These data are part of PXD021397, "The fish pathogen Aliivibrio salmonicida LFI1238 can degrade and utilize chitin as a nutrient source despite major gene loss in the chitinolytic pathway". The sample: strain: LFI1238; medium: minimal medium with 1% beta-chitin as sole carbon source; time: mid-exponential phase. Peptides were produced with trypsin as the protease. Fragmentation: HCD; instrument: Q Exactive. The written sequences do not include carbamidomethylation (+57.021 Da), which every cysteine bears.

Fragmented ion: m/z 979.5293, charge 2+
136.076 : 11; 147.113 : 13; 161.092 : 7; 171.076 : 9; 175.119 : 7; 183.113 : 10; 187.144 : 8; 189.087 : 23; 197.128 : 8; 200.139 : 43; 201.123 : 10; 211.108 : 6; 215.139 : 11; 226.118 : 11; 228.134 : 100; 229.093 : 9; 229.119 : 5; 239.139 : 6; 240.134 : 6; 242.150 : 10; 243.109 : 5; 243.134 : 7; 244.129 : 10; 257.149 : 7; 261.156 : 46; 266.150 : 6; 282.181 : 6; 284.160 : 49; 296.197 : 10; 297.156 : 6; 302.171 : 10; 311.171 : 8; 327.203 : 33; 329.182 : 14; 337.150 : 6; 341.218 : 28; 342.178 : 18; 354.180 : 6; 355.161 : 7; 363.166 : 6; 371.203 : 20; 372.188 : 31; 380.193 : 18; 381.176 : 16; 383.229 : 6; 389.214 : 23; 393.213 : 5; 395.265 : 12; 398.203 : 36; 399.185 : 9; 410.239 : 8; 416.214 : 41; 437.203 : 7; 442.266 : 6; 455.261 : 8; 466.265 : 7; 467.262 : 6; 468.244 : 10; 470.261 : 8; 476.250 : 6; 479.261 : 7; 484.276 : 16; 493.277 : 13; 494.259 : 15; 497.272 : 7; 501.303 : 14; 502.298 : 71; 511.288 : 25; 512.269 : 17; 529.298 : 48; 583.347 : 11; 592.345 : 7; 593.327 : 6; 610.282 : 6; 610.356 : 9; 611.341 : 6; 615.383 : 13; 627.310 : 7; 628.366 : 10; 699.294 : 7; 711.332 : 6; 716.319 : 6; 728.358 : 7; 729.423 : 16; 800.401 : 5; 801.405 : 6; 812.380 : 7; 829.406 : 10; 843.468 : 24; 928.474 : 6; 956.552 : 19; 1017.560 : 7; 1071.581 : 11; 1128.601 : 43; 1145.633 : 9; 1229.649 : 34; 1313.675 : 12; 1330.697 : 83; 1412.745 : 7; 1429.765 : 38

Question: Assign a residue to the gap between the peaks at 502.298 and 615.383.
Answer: It works out to 113.085, which fits leucine or isoleucine (L/I) (residue mass 113.084).

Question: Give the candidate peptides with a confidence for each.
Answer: STINLVTTGDINNILQNK, probability 99%

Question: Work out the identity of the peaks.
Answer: y1 at 147.113, a2 at 161.092, b2-H2O at 171.076, VT-H2O internal at 183.113, TI-CO internal at 187.144, b2 at 189.087, TI-H2O internal at 197.128, IN-CO internal at 200.139, VT internal at 201.123, TI internal at 215.139, IN internal at 228.134, NN internal at 229.093, DI internal at 229.119, LQ internal at 242.150, QN internal at 243.109, y2-NH3 at 244.129, y2 at 261.156, b3-H2O at 284.160, b3 at 302.171, TIN-H2O internal at 311.171, NLV internal at 327.203, TIN internal at 329.182, INL internal at 341.218, INN internal at 342.178, y3-H2O at 371.203, y3-NH3 at 372.188, y3 at 389.214, b4-H2O at 398.203, b4-NH3 at 399.185, b4 at 416.214, TINL internal at 442.266, INNI internal at 455.261, a5 at 501.303, y4 at 502.298, b5-H2O at 511.288, b5-NH3 at 512.269, b5 at 529.298, b6-H2O at 610.356, b6-NH3 at 611.341, y5 at 615.383, b6 at 628.366, y7 at 843.468, y8 at 956.552, y9 at 1071.581, y10 at 1128.601, y12-NH3 at 1313.675, y12 at 1330.697, y13-NH3 at 1412.745, y13 at 1429.765

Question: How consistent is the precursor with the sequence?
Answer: Since the calculated m/z is 979.5313, the error works out to -2.0 ppm.

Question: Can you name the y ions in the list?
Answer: y1, y2, y3, y4, y5, y7, y8, y9, y10, y12 and y13.